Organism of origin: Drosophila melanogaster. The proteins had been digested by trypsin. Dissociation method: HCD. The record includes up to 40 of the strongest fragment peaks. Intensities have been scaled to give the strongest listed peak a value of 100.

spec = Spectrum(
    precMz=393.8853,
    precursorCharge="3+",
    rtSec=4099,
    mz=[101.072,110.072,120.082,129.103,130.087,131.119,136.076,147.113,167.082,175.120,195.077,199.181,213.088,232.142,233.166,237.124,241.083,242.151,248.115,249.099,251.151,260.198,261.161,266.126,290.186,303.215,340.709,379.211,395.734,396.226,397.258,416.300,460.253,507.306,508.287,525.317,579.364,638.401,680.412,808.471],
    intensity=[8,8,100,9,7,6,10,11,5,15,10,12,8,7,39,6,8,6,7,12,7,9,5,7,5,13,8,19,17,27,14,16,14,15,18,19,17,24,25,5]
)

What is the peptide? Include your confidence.
EEIQTYIKR, probability 0.99

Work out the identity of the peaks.
y1 = 175.120; y2 = 303.215; y3 = 416.300; y4 = 579.364; y4(2+) = 290.186; y5 = 680.412; y5(2+) = 340.709; y6 = 808.471; y6-18(2+) = 395.734; y6-17(2+) = 396.226; b2-18 = 241.083; imm(Q) = 101.072; imm(Y) = 136.076

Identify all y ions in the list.
y1, y2, y3, y4, y5 and y6.